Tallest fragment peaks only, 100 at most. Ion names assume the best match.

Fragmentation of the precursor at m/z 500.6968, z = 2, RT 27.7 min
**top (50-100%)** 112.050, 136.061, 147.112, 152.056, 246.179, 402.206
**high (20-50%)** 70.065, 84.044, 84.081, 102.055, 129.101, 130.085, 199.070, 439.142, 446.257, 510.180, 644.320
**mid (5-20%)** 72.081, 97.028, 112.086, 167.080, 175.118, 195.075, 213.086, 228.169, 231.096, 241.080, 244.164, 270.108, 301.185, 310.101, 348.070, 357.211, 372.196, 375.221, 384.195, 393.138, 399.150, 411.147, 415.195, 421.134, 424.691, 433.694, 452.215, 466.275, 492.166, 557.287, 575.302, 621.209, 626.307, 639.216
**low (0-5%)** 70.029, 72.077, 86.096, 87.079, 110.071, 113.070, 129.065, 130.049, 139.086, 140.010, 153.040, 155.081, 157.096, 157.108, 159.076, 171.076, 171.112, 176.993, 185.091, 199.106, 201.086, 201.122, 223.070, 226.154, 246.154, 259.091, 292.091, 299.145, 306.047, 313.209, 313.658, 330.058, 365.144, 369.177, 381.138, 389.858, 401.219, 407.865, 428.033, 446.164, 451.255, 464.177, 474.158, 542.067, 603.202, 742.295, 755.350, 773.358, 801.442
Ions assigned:
* 147.112 = y1 +K
* 246.179 = y2 +V
* 375.221 = y3 +E
* 446.257 = y4 +A
* 575.302 = y5 +E
* 742.295 = y6 +S[Phospho]
* 259.091 = b2 +EE
* 129.101 = y1-H2O
* 130.085 = y1-NH3
* 228.169 = y2-H2O
* 357.211 = y3-H2O
* 557.287 = y5-H2O
* 644.320 = y6-H3PO4
* 773.358 = y7-H3PO4
* 241.080 = b2-H2O
* 102.055 = a1
* 231.096 = a2
* 72.081 = V immonium
* 84.044 = E-H2O immonium
* 84.081 = K-NH3 immonium
Top hit: EES[Phospho]EAEVK (firm, 99%)
Modifications: phosphorylation on S3
Molecular formula: C37H62N9O21P
Theoretical neutral mass: 999.3798 Da
Error: -0.7 ppm
Share of listed intensity explained: 35%
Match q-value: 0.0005
Order not fixed by the main ion series: none

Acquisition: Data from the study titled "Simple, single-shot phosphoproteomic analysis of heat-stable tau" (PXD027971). Species listed for the study: Macaca mulatta and Rattus norvegicus. The peptides result from digestion with trypsin. Instrument = Q Exactive.